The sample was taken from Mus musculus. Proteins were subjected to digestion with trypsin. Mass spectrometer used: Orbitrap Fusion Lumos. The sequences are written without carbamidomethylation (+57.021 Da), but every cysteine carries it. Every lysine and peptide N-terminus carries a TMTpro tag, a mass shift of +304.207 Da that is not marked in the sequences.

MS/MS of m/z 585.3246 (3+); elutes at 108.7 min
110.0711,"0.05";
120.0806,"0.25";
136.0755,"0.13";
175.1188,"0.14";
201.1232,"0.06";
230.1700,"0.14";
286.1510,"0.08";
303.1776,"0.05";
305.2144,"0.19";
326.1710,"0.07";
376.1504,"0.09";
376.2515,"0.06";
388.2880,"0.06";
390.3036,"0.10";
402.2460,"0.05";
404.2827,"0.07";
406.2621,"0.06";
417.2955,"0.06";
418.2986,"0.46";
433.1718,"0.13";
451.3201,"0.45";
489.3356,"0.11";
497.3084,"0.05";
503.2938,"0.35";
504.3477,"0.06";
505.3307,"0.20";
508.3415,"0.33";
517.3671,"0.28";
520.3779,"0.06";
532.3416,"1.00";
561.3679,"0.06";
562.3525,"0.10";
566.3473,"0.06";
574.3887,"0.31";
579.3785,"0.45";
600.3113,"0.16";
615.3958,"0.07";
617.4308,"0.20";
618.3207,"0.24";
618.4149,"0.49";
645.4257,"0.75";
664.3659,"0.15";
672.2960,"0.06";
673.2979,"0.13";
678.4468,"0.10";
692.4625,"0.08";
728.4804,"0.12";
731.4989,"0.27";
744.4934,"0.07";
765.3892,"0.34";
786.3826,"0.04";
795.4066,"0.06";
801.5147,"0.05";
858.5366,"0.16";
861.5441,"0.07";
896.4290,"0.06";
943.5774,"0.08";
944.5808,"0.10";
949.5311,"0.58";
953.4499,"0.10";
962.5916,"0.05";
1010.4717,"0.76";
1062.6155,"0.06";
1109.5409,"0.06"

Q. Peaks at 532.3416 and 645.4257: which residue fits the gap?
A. The residue matching the gap of 113.0841 is leucine or isoleucine (L/I), residue mass 113.0841.

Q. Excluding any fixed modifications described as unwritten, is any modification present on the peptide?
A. No.

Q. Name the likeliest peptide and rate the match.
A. LNLVGGMFDTVQR
Match probability: 0.99

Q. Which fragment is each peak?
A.
120.0806 → F immonium
175.1188 → y1
201.1232 → int. TV
286.1510 → y2-NH3
303.1776 → y2
305.2144 → cleaved tag
390.3036 → a1
402.2460 → y3
418.2986 → b1
503.2938 → y4
504.3477 → a2
532.3416 → b2
600.3113 → y5-H2O
617.4308 → a3
618.3207 → y5
645.4257 → b3
744.4934 → b4
765.3892 → y6
801.5147 → b5
858.5366 → b6
896.4290 → y7
953.4499 → y8
1010.4717 → y9
1109.5409 → y10
Likely interfering peptide: LVGPYDILAGK, charge 3, m/z 585.36; its peaks: y1 451.3201, y2 508.3415, b2 517.3671, b3 574.3887, y3 579.3785, y4 692.4625, b6 949.5311, b7 1062.6155